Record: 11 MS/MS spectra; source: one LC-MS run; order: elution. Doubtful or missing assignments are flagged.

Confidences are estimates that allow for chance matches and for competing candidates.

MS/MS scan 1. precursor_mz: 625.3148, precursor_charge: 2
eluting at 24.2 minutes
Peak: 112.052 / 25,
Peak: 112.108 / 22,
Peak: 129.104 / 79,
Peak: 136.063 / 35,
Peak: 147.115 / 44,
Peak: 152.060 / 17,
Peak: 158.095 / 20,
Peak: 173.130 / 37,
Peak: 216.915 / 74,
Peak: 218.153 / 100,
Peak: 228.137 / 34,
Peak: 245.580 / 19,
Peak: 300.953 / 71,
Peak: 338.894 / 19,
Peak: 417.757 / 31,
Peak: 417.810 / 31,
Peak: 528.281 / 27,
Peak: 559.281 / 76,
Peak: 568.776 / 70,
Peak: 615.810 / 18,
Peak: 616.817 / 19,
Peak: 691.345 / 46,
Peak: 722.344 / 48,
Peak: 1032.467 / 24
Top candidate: INDGKYPEDAK [very likely, 90%]
Mods: none
Calculated mass: 1248.5986 Da
Order taken from the database: D3-K5, P7-D9
Fragment ions: 147.12 is y1; 218.15 is y2; 559.28 is y5; 722.34 is y6; 568.78 is y10++; 228.14 is b2; 528.28 is b5; 691.35 is b6; 1032.47 is b9; 129.10 is y1-H2O

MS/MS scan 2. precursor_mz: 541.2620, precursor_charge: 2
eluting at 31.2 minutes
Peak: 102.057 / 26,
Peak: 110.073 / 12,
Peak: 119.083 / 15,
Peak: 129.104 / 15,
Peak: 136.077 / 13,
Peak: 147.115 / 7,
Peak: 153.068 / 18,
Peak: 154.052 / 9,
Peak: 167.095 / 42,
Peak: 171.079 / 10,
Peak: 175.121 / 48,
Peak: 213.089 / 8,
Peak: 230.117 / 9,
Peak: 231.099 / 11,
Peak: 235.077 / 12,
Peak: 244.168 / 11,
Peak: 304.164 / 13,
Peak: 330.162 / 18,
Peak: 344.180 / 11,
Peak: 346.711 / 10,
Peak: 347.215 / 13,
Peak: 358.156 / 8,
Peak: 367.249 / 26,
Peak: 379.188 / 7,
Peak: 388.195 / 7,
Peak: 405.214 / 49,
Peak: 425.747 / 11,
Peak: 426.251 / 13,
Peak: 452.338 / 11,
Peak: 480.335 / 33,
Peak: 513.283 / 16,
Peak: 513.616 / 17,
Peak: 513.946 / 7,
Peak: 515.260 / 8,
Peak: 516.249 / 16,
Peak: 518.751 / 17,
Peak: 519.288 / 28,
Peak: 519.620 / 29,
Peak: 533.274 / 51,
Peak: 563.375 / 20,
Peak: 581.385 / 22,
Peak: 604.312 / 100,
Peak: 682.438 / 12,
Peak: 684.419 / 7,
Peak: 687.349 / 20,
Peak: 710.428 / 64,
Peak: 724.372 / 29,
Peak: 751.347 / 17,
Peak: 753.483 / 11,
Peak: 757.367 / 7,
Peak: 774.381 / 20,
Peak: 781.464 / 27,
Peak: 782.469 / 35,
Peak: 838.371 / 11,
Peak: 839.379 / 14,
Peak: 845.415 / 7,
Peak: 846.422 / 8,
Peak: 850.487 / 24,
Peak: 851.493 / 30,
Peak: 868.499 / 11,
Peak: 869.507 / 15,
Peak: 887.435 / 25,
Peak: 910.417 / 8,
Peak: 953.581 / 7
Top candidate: no peptide assigned

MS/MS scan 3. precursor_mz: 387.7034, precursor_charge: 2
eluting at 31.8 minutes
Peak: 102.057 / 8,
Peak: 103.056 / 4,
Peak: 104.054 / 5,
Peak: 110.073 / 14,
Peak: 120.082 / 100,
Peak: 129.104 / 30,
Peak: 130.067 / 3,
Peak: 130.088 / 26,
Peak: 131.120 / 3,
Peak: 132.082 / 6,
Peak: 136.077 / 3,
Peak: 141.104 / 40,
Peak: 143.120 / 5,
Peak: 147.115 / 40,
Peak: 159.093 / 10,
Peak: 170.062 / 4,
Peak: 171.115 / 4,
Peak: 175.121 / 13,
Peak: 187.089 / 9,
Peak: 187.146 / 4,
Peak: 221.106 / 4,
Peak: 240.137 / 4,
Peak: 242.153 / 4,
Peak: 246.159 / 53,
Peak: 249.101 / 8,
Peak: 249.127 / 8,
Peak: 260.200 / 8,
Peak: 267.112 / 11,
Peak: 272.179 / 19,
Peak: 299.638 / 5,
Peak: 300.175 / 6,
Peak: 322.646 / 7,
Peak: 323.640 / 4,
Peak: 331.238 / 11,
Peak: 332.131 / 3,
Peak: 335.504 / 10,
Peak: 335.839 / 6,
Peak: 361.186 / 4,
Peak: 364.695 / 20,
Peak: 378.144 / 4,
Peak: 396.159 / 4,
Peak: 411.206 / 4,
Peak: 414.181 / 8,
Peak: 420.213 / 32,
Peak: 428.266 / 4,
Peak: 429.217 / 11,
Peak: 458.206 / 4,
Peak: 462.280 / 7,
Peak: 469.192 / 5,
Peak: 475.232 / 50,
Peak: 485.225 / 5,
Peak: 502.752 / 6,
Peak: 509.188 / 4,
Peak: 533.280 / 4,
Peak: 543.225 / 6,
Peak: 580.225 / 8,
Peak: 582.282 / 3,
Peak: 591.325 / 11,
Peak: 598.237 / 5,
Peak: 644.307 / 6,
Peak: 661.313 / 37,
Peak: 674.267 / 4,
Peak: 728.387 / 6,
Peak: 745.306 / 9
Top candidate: unknown

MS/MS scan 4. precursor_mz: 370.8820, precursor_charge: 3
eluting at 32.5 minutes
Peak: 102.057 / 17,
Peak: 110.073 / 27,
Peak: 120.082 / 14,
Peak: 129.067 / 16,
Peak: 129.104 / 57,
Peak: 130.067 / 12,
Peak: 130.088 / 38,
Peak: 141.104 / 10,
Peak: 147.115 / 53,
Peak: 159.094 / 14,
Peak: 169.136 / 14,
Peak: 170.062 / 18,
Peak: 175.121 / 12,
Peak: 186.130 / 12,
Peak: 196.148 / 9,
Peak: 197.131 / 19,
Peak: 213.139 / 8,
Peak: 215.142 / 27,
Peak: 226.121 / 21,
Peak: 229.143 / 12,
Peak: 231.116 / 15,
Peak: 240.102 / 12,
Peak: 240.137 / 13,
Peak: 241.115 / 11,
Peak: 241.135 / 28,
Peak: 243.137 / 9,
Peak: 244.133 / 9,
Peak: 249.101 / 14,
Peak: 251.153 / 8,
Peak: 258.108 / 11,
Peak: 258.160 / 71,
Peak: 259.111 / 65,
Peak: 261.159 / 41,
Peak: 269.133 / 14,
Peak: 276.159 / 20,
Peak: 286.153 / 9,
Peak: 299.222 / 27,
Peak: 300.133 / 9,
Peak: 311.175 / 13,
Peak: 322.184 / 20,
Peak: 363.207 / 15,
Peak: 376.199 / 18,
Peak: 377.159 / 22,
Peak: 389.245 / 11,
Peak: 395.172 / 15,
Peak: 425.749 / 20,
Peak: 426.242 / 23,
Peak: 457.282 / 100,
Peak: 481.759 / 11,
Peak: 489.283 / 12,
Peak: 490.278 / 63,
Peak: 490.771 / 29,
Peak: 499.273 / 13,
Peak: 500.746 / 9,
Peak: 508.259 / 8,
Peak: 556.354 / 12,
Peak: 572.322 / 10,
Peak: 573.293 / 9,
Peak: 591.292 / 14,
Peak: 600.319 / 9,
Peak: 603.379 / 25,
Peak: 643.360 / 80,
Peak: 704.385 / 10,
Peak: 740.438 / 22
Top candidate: LHTIEQKNK [long shot, 30%]; alternatively another sequence or form [likely, 70%]
Fragment ions: 147.12 is y1; 261.16 is y2; 251.15 is b2; 425.75 is b7++; 129.10 is y1-H2O; 130.09 is y1-NH3; 244.13 is y2-NH3; 490.28 is y8-H2O++; 490.77 is y8-NH3++; 704.39 is b6-H2O; 102.06 is E immonium; 110.07 is H immonium

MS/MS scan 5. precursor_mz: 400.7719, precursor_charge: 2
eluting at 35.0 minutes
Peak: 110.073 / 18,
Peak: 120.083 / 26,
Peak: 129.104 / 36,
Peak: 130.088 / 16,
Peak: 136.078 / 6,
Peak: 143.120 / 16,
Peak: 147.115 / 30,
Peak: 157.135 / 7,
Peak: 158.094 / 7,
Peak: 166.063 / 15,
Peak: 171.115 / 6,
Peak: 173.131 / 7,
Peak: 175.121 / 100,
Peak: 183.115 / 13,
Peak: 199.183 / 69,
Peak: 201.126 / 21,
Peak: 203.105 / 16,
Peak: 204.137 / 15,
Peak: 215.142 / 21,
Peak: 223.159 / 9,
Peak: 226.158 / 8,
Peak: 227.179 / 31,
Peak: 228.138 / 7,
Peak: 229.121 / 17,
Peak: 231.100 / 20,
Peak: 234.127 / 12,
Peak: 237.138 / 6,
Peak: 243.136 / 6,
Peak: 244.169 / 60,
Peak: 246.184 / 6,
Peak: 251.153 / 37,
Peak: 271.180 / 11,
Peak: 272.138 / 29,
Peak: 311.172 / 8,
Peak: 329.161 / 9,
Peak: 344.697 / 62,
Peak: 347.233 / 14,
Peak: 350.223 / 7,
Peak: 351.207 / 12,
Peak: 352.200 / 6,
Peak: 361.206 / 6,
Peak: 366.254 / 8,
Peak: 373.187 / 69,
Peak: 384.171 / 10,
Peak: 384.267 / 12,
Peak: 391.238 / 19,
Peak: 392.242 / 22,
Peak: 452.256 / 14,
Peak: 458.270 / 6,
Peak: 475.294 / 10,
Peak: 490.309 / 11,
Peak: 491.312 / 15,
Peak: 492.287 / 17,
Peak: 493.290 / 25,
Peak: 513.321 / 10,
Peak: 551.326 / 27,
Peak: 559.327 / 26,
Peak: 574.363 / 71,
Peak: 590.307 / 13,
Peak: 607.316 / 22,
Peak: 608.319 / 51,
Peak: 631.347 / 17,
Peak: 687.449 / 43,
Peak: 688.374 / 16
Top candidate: ILVQTVK [very likely, 95%]
Mods: none
Calculated mass: 799.5167 Da
Order taken from the database: none
Fragment ions: 147.12 is y1; 246.18 is y2; 347.23 is y3; 475.29 is y4; 574.36 is y5; 687.45 is y6; 227.18 is b2; 129.10 is y1-H2O; 130.09 is y1-NH3; 458.27 is y4-NH3; 199.18 is a2
Apparently also in the isolation window: LHVTFGK, charge 2, m/z 401.24; its peaks: 204.14 is y2; 251.15 is b2; 350.22 is b3; 351.21 is y3; 452.26 is y4; 551.33 is y5

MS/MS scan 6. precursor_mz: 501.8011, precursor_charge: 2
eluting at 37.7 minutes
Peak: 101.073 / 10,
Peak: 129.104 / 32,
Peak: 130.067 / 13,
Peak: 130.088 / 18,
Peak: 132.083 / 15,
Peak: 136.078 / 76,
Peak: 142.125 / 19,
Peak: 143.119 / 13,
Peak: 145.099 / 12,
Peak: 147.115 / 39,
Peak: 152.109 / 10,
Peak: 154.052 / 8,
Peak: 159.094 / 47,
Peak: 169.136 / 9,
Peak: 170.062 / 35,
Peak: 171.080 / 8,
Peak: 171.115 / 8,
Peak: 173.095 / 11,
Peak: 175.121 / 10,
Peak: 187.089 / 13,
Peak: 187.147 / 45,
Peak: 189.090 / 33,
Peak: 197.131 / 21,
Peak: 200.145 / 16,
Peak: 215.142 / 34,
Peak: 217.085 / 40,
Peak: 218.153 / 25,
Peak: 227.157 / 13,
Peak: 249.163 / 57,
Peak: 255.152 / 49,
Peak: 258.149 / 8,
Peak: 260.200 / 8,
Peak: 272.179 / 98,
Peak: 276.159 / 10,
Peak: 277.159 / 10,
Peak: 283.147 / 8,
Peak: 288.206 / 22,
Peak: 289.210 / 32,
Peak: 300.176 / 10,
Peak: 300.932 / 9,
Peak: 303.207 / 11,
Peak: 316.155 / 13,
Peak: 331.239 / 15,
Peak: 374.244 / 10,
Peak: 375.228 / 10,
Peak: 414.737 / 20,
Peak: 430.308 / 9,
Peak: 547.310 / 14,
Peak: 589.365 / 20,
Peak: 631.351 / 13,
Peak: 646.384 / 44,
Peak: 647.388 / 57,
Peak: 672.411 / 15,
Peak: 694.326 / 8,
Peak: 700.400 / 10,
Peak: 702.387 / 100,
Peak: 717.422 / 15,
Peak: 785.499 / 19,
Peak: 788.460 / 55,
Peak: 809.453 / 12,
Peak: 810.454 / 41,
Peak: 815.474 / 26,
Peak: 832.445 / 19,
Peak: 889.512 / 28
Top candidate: LTAQITDLK [toss-up, 50%]; alternatively LTAQTLVEK [toss-up, 40%]
Different peptides fit this precursor.
Fragment ions (best match): 147.12 is y1; 260.20 is y2; 375.23 is y3; 589.37 is y5; 717.42 is y6; 788.46 is y7; 889.51 is y8; 215.14 is b2; 129.10 is y1-H2O; 130.09 is y1-NH3; 700.40 is y6-NH3; 197.13 is b2-H2O; 187.15 is a2; 101.07 is Q immonium
Apparently also in the isolation window: SELNQVIAK, charge 2, m/z 501.29; its peaks: 217.09 is b2; 218.15 is y2; 331.24 is y3; 430.31 is y4; 672.41 is y6; 785.50 is y7

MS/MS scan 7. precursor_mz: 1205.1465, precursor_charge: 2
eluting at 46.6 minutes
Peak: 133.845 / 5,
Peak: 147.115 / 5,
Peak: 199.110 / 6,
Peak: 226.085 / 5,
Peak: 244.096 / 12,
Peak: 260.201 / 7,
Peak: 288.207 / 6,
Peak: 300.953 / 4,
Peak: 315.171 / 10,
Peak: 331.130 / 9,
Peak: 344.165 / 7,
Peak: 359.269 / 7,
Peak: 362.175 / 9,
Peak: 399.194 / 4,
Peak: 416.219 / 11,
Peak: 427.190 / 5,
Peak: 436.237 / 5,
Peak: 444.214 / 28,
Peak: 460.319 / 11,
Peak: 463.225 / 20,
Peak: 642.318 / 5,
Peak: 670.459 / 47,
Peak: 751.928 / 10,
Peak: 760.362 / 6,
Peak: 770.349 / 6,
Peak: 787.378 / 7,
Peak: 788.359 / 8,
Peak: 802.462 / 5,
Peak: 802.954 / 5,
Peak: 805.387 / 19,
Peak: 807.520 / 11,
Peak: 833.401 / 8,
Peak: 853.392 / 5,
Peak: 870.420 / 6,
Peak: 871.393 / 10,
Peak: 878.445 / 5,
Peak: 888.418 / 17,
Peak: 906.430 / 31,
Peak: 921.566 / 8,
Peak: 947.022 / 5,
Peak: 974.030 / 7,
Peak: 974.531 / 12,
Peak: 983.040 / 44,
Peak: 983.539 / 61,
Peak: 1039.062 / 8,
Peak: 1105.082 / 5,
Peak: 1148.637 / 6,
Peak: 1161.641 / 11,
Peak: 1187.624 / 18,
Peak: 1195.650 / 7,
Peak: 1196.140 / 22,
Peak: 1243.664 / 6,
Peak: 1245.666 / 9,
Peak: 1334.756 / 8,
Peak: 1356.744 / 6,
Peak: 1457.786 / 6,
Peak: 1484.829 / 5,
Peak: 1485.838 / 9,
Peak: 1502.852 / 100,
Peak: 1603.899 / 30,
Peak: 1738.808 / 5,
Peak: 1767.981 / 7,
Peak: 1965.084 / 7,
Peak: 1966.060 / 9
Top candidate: no reliable match

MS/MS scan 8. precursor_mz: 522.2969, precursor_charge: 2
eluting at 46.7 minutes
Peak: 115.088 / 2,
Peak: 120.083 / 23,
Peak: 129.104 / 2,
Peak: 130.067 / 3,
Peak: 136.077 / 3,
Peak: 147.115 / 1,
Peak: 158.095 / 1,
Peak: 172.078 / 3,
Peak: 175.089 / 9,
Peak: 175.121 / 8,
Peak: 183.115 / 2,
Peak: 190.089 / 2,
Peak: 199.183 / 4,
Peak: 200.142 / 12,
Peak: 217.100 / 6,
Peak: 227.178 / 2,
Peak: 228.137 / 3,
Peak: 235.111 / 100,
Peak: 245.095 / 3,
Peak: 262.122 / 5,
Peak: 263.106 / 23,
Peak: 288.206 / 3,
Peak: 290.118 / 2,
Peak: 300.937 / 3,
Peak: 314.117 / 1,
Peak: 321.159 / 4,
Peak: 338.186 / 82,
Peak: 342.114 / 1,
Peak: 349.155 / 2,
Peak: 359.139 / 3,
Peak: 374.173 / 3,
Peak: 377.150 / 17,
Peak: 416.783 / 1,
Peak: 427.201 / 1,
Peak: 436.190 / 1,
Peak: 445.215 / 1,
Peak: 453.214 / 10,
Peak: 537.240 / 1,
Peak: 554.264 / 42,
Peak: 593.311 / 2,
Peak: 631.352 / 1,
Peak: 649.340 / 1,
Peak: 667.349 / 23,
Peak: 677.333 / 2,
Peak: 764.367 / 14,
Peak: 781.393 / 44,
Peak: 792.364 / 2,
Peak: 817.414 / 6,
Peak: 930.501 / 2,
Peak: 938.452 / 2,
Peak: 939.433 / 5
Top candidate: ILGEIDDIR [likely, 75%]; alternatively another sequence or form [long shot, 25%]
Fragment ions: 175.12 is y1; 288.21 is y2; 631.35 is y5; 817.41 is y7; 930.50 is y8; 227.18 is b2; 158.10 is y1-NH3; 199.18 is a2
Apparently also in the isolation window: DFNITDYR, charge 2, m/z 522.25; its peaks: 263.11 is b2; 338.19 is y2; 377.15 is b3; 453.21 is y3; 554.26 is y4; 667.35 is y5; 781.39 is y6

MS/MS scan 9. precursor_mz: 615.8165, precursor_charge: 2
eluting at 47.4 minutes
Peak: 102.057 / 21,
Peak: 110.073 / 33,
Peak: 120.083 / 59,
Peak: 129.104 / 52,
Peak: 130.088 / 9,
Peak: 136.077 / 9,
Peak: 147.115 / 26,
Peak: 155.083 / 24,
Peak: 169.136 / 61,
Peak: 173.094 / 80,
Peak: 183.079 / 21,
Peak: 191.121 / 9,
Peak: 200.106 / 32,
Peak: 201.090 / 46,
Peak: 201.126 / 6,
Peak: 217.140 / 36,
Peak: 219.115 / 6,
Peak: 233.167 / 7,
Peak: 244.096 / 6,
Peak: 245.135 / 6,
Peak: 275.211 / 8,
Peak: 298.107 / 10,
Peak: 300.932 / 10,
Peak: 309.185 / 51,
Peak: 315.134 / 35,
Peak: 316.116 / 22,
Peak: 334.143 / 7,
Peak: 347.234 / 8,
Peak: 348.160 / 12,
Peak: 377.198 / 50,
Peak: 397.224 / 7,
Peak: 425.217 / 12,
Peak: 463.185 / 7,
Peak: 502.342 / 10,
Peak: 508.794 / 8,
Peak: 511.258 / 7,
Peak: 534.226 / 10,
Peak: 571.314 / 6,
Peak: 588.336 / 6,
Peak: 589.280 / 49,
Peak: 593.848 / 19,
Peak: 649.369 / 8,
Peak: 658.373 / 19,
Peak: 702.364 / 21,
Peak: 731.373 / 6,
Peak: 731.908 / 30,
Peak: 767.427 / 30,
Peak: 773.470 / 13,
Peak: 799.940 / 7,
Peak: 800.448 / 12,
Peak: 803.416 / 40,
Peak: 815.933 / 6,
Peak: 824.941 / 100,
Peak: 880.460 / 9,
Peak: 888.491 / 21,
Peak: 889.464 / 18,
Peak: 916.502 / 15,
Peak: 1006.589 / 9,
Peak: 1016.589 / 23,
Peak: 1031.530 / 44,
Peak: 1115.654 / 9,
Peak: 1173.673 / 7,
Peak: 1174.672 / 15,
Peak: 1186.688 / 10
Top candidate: none found

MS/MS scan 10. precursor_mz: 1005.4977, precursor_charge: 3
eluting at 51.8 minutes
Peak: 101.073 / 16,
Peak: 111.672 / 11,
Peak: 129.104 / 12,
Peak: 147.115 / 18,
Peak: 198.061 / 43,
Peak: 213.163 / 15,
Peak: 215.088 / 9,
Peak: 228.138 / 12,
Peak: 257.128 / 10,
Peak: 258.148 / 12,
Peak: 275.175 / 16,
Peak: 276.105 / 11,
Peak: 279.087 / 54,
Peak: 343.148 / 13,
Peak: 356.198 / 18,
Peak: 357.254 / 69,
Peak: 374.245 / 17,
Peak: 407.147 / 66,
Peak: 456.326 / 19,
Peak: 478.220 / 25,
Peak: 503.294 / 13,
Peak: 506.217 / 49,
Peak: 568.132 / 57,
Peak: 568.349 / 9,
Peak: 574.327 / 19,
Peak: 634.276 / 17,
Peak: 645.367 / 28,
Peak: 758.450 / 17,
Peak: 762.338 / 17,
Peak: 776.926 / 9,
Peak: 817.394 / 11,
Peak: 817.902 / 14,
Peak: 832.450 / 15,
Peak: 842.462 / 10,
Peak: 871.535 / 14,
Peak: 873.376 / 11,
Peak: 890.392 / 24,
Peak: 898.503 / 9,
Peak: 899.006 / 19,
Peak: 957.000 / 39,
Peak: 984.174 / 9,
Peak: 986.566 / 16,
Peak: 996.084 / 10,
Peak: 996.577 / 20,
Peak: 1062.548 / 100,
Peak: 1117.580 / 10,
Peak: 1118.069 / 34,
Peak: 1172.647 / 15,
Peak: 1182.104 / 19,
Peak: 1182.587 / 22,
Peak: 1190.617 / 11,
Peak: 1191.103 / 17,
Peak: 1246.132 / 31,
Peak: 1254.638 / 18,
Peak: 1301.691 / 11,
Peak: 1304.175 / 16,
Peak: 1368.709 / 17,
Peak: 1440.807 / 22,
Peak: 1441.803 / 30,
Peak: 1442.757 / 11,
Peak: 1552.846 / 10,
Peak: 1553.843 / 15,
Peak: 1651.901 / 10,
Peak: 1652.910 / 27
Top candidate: unassigned

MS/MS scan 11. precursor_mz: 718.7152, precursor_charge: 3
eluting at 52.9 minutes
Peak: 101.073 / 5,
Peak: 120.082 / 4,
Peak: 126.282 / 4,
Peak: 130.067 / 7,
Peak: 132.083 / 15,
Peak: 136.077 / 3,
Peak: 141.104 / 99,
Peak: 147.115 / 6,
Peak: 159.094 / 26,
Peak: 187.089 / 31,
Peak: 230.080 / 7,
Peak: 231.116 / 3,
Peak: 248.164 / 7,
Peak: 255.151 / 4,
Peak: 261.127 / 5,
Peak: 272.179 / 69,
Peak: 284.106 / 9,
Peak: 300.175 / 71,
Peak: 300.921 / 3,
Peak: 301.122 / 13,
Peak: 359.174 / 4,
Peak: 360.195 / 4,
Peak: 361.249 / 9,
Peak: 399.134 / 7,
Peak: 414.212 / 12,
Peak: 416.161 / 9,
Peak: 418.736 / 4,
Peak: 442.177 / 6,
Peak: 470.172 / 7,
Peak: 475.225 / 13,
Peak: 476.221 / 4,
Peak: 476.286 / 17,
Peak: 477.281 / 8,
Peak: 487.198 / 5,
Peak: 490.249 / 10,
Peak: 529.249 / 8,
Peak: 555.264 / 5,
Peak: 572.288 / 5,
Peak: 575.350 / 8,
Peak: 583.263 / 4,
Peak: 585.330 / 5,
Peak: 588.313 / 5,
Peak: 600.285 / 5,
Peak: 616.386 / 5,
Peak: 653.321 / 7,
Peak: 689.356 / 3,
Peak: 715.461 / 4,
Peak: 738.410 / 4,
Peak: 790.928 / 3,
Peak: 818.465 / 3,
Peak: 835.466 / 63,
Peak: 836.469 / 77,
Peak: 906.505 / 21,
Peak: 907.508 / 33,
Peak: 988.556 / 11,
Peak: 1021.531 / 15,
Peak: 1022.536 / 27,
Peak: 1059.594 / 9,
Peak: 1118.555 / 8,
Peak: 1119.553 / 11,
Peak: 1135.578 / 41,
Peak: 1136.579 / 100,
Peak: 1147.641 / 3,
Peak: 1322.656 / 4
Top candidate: unassigned

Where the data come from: Experimental condition: material: bacterial cells; medium: meat simulation medium; time: exponential growth phase. Protein cleavage by trypsin. Which instrument and fragmentation? Q Exactive HF-X and HCD.